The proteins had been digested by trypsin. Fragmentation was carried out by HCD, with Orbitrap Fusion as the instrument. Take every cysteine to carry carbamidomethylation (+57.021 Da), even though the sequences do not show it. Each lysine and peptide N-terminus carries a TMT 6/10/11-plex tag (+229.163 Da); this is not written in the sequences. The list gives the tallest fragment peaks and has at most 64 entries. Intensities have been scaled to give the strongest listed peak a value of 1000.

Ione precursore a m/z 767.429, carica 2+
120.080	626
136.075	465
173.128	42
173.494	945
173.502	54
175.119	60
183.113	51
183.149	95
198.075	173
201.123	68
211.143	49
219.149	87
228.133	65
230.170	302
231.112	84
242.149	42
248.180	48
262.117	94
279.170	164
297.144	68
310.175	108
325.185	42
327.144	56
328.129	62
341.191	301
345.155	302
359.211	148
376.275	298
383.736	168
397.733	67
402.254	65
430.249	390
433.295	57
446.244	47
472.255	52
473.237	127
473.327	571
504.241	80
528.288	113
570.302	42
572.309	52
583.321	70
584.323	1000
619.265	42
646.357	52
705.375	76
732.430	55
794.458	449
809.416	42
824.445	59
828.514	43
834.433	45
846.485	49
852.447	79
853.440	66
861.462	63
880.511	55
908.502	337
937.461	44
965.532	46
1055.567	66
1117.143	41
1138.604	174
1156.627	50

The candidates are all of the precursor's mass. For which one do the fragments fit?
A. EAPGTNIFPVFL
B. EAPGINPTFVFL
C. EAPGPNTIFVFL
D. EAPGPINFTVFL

D, sequence EAPGPINFTVFL. Ion matches (b and y): 5 for A, 6 for B, 5 for C and 8 for D.

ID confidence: 99%
Ion assignments:
* 279.170 = y2
* 359.211 = b1
* 430.249 = b2
* 584.323 = b4
* 794.458 = b6
* 908.502 = b7
* 1055.567 = b8
* 1156.627 = b9
* 1138.604 = b9-H2O
* 402.254 = a2
* 880.511 = a7
* 325.185 = internal PIN
* 472.255 = internal PINF
* 120.080 = imm F
* 230.170 = intact tag